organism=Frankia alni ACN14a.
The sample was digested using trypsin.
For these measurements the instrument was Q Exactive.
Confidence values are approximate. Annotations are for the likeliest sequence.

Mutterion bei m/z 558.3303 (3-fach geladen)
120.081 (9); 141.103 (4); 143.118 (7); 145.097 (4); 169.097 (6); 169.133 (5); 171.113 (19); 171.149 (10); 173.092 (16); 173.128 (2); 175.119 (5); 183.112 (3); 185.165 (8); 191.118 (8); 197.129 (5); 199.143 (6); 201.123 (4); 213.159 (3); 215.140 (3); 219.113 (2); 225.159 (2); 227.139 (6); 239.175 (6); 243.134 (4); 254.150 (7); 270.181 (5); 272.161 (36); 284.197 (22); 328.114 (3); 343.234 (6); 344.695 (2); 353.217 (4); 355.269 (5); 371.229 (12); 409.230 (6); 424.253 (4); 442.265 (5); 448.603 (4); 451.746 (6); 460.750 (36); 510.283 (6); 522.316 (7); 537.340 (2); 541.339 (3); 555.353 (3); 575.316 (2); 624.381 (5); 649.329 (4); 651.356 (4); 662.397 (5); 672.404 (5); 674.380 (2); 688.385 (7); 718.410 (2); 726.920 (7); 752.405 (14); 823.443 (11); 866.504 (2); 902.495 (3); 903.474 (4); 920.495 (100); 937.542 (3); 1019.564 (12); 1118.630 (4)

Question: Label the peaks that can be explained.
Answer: y8 at 920.495, int VTA at 272.161, y8++ at 460.750, b3 at 284.197, b2 at 171.113, int TA at 173.092, y6 at 752.405, y9 at 1019.564, int GLVT at 371.229, y7 at 823.443, int VV-CO at 171.149, int LV-CO at 185.165, int VTA-H2O at 254.150, a2 at 143.118, y4 at 522.316, int PA at 169.097, y3 at 409.230, y9++ at 510.283, y8-H2O++ at 451.746, int VV at 199.143, int GLV at 270.181, int VP-CO at 169.133, int VP at 197.129, y1 at 175.119, y8-NH3 at 903.474, int VT at 201.123, int PA-CO at 141.103, y5 at 651.356, y10 at 1118.630, int PATELH at 649.329, int EL at 243.134, int TA-CO at 145.097, b6 at 555.353, int EL-CO at 215.140, int LV at 213.159, int VT-H2O at 183.112, b6-H2O at 537.340, int VT-CO at 173.128

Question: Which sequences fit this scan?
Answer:
1. IGLVTAVVPATELHPR, near certain

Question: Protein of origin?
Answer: Enoyl-CoA hydratase/carnitine racemase (Partial match) (FRAAL5276, Q0RF42), residues 211 to 226.

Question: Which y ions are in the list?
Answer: y1, y3, y4, y5, y6, y7, y8, y9 and y10.